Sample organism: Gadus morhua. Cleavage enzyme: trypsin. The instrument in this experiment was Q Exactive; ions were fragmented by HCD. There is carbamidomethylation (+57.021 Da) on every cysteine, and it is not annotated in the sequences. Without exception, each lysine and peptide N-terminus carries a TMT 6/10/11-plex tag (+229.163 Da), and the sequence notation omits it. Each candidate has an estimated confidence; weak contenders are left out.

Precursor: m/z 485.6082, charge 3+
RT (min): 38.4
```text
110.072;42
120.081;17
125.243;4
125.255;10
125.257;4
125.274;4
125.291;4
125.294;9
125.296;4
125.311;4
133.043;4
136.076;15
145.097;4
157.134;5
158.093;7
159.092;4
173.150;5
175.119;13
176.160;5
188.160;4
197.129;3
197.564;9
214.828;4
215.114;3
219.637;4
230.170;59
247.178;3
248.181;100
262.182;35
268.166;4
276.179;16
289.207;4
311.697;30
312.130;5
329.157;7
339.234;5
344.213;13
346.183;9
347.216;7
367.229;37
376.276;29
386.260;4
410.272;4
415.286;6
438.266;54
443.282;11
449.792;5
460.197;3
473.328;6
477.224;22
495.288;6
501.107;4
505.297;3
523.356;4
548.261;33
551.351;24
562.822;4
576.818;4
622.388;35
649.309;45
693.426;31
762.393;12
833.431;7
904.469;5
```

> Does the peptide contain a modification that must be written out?
No reportable modification.

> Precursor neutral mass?
The expression (m/z − 1.00728) × 3 evaluates to 1453.803 Da.

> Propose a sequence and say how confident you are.
1) HAIAALTAMNGR, probability 99%

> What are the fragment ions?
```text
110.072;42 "imm H"
120.081;17 "none"
125.243;4 "none"
125.255;10 "none"
125.257;4 "none"
125.274;4 "none"
125.291;4 "none"
125.294;9 "none"
125.296;4 "none"
125.311;4 "none"
133.043;4 "none"
136.076;15 "none"
145.097;4 "none"
157.134;5 "none"
158.093;7 "y1-NH3"
159.092;4 "none"
173.150;5 "none"
175.119;13 "y1"
176.160;5 "none"
188.160;4 "none"
197.129;3 "none"
197.564;9 "none"
214.828;4 "none"
215.114;3 "y2-NH3"
219.637;4 "b2++"
230.170;59 "intact tag"
247.178;3 "none"
248.181;100 "none"
262.182;35 "none"
268.166;4 "none"
276.179;16 "b3++"
289.207;4 "none"
311.697;30 "b4++"
312.130;5 "none"
329.157;7 "y3-NH3"
339.234;5 "a1"
344.213;13 "none"
346.183;9 "y3"
347.216;7 "b5++"
367.229;37 "b1"
376.276;29 "none"
386.260;4 "none"
410.272;4 "a2"
415.286;6 "none"
438.266;54 "b2"
443.282;11 "none"
449.792;5 "none"
460.197;3 "y4-NH3"
473.328;6 "none"
477.224;22 "y4"
495.288;6 "none"
501.107;4 "none"
505.297;3 "none"
523.356;4 "a3"
548.261;33 "y5"
551.351;24 "b3"
562.822;4 "none"
576.818;4 "none"
622.388;35 "b4"
649.309;45 "y6"
693.426;31 "b5"
762.393;12 "y7"
833.431;7 "y8"
904.469;5 "y9"
```

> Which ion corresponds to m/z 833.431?
m/z 833.431: y8, the last 8 residues (ALTAMNGR), charge 1+.

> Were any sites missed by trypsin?
Count: 0.